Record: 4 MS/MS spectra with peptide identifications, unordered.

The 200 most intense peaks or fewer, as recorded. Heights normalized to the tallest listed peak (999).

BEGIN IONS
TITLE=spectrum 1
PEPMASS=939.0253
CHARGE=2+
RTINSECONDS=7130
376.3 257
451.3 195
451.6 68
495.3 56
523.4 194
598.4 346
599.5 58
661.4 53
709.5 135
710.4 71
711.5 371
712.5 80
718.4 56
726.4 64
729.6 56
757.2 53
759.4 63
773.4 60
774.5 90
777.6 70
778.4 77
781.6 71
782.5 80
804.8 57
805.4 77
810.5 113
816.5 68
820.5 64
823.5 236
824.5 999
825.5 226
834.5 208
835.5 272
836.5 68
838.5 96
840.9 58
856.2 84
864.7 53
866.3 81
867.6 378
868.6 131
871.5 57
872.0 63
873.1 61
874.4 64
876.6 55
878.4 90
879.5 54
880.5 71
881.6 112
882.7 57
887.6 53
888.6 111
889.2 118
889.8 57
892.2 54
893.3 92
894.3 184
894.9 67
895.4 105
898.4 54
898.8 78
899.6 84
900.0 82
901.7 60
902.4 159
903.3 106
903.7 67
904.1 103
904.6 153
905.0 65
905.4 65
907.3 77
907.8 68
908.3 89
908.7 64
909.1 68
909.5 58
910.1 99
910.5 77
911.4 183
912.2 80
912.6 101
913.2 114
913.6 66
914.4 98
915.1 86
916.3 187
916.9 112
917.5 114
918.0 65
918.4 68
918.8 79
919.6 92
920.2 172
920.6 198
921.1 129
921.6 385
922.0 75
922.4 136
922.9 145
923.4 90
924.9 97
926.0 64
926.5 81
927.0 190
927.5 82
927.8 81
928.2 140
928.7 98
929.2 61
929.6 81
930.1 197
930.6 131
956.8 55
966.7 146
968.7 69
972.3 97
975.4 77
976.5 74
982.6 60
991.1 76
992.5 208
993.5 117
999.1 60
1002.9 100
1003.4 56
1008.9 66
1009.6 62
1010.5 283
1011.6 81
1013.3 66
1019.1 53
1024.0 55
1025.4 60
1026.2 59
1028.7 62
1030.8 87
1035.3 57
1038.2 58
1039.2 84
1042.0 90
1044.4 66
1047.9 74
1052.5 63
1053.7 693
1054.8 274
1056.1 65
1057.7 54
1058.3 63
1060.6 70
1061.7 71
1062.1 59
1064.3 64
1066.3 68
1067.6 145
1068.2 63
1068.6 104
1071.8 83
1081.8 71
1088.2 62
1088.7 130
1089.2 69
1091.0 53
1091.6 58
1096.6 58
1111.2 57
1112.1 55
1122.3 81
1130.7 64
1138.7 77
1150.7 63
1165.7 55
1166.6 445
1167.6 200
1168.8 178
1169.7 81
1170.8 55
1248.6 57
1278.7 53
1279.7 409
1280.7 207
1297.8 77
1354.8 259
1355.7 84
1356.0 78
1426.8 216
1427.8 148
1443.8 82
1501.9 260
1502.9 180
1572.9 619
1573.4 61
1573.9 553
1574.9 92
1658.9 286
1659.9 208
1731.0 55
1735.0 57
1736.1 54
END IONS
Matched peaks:
451.3	y1 +K(+304.21)
598.4	y2 +F
711.5	y3 +I
810.5	y4 +V
867.6	y5 +G
966.7	y6 +V
1053.7	y7 +S
1168.8	y8 +D
1297.8	y9 +E
1354.8	y10 +G
1501.9	y11 +F
376.3	b1 +(+304.21)-A
523.4	b2 +F
709.5	b4 +GE
824.5	b5 +D
911.4	b6 +S
1010.5	b7 +V
1067.6	b8 +G
1166.6	b9 +V
1279.7	b10 +I
1426.8	b11 +F
1150.7	y8-H2O
992.5	b7-H2O
495.3	a2
982.6	a7
930.1	parent-H2O++
599.5	y2 M+1
710.4	b4 M+1
712.5	y3 M+1
825.5	b5 M+1
868.6	y5 M+1
993.5	b7-H2O M+1
1011.6	b7 M+1
1054.8	y7 M+1
1167.6	b9 M+1
1169.7	y8 M+1
1355.7	y10 M+1
1427.8	b11 M+1
1502.9	y11 M+1
Candidate: (+304.21)-AFGEDSVGVIFK(+304.21)
Estimated confidence: confident, 99%
Mods: an iTRAQ 8-plex tag on the N-terminus and an iTRAQ 8-plex tag on K12
Elemental formula: C73[13C]14H137N19[15N]2O24
Theoretical neutral mass: 1876.0556 Da
Precursor error: -10.4 ppm
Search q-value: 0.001
Species: Mus musculus

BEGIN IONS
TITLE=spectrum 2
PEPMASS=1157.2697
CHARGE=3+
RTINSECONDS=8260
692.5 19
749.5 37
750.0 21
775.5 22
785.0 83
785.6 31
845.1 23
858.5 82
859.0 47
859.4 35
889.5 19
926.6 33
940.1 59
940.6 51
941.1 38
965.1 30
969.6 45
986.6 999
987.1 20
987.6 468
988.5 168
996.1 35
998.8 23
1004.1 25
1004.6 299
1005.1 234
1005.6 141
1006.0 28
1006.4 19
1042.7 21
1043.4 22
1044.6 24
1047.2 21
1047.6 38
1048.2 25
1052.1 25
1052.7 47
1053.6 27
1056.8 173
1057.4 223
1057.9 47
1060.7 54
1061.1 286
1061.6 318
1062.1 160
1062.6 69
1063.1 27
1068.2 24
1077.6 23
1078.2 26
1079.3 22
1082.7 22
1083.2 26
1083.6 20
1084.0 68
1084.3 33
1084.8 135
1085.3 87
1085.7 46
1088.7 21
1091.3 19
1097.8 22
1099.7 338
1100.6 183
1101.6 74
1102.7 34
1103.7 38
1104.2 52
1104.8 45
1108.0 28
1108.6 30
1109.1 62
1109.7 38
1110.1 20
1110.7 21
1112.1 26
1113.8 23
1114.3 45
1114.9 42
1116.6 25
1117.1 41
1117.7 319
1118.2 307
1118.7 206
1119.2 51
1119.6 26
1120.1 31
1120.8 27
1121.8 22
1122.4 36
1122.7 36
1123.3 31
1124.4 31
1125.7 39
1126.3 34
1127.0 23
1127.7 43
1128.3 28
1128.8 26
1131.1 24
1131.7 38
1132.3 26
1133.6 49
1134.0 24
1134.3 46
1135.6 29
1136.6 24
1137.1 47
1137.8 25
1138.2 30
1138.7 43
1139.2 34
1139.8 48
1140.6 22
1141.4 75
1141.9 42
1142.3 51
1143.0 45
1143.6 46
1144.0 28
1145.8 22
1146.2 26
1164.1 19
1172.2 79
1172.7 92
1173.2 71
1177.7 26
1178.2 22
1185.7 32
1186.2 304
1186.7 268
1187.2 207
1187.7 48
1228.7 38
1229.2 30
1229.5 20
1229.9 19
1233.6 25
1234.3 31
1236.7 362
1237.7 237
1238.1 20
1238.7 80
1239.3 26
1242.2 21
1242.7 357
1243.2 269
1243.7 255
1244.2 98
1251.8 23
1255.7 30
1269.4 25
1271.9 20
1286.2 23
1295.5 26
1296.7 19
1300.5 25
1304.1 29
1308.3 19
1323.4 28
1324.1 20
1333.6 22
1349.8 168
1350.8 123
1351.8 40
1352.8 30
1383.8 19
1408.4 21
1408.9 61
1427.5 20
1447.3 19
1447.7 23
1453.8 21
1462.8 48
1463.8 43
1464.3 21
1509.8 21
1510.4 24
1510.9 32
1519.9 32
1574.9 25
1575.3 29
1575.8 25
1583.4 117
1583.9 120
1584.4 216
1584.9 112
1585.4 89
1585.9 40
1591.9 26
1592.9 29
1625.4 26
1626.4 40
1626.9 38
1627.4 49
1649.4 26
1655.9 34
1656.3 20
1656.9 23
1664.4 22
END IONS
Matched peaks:
775.5	y6
986.6	y8 +PN
1099.7	y9 +L
1236.7	y10 +H
1349.8	y11 +L
1591.9	y13 +EI
998.8	b3 +(+304.21)-FNK(+304.21)
1383.8	b6 +EQQ
785.0	b8++ +NA
858.5	b9++ +F
1004.6	b11++ +YE
1061.1	b12++ +I
1117.7	b13++ +L
1186.2	b14++ +H
1242.7	b15++ +L
1584.4	b21++
1056.8	b21+++
1100.6	y9 M+1
1237.7	y10 M+1
1350.8	y11 M+1
1592.9	y13 M+1
Candidate: (+304.21)-FNK(+304.21)EQQNAFYEILHLPNLTEEQR
Estimated confidence: confident, 99%
Mods: an iTRAQ 8-plex tag on the N-terminus and an iTRAQ 8-plex tag on K3
Elemental formula: C142[13C]14H241N41[15N]2O46
Theoretical neutral mass: 3468.8251 Da
Precursor error: -10.9 ppm
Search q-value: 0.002
Species: Staphylococcus aureus

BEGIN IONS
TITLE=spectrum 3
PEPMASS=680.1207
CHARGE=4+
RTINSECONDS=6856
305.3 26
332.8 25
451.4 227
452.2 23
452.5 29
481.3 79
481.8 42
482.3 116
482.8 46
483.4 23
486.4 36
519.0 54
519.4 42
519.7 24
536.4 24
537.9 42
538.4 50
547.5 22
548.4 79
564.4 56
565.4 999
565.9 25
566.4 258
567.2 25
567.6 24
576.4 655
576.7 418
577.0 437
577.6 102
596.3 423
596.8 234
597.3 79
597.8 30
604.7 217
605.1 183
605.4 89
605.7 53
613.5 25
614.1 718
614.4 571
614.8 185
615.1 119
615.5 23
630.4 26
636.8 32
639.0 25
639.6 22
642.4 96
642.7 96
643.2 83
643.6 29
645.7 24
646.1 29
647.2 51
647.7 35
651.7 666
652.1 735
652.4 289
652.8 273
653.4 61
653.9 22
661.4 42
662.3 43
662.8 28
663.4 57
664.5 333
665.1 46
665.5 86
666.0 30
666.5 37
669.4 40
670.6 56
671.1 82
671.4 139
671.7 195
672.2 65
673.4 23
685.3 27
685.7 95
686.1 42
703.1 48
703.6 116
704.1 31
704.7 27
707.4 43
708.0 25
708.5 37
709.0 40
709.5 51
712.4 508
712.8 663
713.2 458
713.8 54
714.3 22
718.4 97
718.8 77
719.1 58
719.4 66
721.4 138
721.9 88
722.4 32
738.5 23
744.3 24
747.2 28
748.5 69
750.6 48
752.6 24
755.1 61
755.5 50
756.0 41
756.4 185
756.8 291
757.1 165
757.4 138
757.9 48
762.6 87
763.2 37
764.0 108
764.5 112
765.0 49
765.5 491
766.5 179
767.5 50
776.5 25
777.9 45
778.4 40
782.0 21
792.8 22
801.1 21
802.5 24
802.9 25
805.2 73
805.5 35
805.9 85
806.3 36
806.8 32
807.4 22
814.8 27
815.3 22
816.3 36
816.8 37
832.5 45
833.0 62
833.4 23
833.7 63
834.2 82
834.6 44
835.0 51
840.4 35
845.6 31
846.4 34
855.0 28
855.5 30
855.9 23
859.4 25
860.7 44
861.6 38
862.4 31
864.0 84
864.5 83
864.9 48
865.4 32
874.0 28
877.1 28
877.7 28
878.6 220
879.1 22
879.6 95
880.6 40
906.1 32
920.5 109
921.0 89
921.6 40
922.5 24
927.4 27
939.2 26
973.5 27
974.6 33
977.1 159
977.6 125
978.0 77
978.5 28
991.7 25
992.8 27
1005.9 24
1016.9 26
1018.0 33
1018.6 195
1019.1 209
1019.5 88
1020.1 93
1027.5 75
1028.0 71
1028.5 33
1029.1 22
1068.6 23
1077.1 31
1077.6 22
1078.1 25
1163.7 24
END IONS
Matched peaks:
451.4	y1 +K(+304.21)
565.4	y2 +N
664.5	y3 +V
765.5	y4 +T
878.6	y5 +L
764.0	y11++
482.3	b5++
596.3	b7++ +ID
721.4	b9++ +LH
864.0	b12++ +LGD
576.4	b12+++
920.5	b13++ +I
614.1	b13+++
977.1	b14++ +L
652.1	b14+++
1018.6	b15-H2O++
452.2	y1 M+1
766.5	y4 M+1
Candidate: (+304.21)-EREEDIDLHLGDILTVNK(+304.21)
Estimated confidence: confident, 99%
Mods: an iTRAQ 8-plex tag on the N-terminus and an iTRAQ 8-plex tag on K18
Elemental formula: C104[13C]14H197N31[15N]2O39
Theoretical neutral mass: 2716.4857 Da
Precursor error: -11.8 ppm
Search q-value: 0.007
Species: Mus musculus

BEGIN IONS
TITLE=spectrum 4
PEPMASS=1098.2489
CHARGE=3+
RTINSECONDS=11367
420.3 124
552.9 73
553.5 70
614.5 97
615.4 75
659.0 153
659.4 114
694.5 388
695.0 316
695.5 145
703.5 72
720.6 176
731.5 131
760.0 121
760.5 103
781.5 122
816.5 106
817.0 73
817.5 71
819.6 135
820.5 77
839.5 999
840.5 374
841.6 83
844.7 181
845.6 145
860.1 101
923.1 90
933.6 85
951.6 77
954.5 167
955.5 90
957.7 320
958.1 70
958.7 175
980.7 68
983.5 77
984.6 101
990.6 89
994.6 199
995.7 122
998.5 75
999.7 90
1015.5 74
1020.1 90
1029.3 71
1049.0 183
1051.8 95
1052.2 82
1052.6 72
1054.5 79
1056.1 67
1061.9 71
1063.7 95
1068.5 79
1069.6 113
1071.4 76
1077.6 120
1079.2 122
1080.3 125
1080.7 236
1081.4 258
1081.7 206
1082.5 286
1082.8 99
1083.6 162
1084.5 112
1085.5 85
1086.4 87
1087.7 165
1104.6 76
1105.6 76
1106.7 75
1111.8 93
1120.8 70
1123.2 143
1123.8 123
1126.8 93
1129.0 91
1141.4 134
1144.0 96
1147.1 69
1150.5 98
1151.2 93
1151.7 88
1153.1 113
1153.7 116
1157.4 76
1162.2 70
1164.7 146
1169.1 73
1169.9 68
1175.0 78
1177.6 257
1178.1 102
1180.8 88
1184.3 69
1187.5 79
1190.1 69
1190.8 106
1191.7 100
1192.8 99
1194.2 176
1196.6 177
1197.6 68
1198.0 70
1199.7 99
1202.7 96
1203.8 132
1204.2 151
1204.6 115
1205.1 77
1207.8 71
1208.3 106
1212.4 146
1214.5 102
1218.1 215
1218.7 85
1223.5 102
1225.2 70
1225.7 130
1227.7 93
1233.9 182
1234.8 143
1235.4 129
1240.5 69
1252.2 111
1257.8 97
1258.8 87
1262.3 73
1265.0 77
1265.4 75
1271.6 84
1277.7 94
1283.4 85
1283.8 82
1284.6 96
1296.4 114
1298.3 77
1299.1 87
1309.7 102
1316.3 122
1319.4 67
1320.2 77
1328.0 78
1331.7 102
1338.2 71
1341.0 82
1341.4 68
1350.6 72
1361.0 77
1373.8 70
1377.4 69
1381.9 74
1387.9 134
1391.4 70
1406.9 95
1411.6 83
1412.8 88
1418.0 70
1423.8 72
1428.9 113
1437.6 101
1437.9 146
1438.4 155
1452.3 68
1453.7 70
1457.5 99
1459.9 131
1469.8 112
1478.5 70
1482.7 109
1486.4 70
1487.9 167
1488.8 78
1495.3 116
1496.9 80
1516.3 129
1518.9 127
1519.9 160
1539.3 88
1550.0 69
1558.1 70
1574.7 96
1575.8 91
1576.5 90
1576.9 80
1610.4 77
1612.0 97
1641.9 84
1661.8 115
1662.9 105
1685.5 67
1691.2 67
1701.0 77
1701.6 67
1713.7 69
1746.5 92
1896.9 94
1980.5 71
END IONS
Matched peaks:
839.5	y7
954.5	y8 +D
1083.6	y9 +E
1196.6	y10 +L
1283.8	y11 +S
1574.7	y14 +SGF
1661.8	y15 +S
1225.2	y22++
1437.6	y26++
420.3	b1 +(+304.21)-D
731.5	b4 +LVV
844.7	b5 +L
957.7	b6 +L
1233.9	b8 +FE
1518.9	b11 +TAL
860.1	b13++ +LS
1227.7	b20++
1387.9	b10-H2O
614.5	y5 or b3-H2O
840.5	y7 M+1
955.5	y8 M+1
1084.5	y9 M+1
1197.6	y10 M+1
1234.8	b8 M+1
1575.8	y14 M+1
1662.9	y15 M+1
Candidate: (+304.21)-DLVVLLFETALLSSGFSLEDPQTHSNR
Estimated confidence: confident, 99%
Mods: an iTRAQ 8-plex tag on the N-terminus
Elemental formula: C140[13C]7H234N37[15N]O47
Theoretical neutral mass: 3291.7294 Da
Precursor error: -1.4 ppm
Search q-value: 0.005
Species: Mus musculus

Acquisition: Species: Mus musculus. The study asks which proteins bind neuronal PI3K in response to astrocyte-secreted signals. Digestion of the proteins employed trypsin. Note that the data were acquired on Orbitrap Fusion with CID fragmentation. Low-resolution MS/MS; allow 0.5 m/z on fragment masses.